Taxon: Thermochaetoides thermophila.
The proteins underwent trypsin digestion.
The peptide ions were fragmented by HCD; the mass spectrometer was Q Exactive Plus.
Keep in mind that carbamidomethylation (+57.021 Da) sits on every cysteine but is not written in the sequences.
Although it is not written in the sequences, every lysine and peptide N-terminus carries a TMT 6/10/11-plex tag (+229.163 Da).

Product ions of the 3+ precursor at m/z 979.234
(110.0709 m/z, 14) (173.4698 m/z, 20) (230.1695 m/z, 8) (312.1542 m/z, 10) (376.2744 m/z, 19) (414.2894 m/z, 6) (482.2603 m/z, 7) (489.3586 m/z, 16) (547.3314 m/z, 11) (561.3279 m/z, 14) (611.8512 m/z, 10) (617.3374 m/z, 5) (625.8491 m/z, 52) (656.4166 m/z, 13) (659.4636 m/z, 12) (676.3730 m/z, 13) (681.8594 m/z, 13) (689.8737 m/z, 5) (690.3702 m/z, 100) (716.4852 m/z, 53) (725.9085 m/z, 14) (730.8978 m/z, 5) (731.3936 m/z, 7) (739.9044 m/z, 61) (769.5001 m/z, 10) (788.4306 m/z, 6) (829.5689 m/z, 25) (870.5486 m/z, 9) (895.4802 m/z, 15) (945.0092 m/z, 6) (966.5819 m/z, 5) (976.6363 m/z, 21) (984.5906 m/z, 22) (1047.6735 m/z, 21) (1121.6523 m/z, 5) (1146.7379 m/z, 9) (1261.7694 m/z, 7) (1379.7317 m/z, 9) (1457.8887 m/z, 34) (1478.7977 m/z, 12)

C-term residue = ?
That is lysine (K).

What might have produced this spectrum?
1. AIIEITNHEEVPVDVAFIGGILK (confidence 0.99)

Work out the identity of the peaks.
110.0709 (imm(H)) | 230.1695 (intact tag) | 312.1542 (internal PVD) | 376.2744 (y1) | 414.2894 (b2) | 482.2603 (internal PVDVA) | 489.3586 (y2) | 561.3279 (b8²⁺) | 617.3374 (b9-NH3²⁺) | 625.8491 (b9²⁺) | 656.4166 (b4) | 659.4636 (y4) | 681.8594 (b10-NH3²⁺) | 690.3702 (b10²⁺) | 716.4852 (y5) | 730.8978 (b11-H2O²⁺) | 731.3936 (b11-NH3²⁺) | 739.9044 (b11²⁺) | 769.5001 (b5) | 788.4306 (b12²⁺) | 829.5689 (y6) | 870.5486 (b6) | 895.4802 (b14²⁺) | 945.0092 (b15²⁺) | 966.5819 (b7-H2O) | 976.6363 (y7) | 984.5906 (b7) | 1047.6735 (y8) | 1121.6523 (b8) | 1146.7379 (y9) | 1261.7694 (y10) | 1379.7317 (b10) | 1457.8887 (y12) | 1478.7977 (b11)

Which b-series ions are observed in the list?
b2, b4, b5, b6, b7, b8, b9, b10, b11, b12, b14 and b15.

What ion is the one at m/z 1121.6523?
Ion: b8. m/z: 1121.6523. Corresponds to the first 8 residues (AIIEITNH), charge 1+.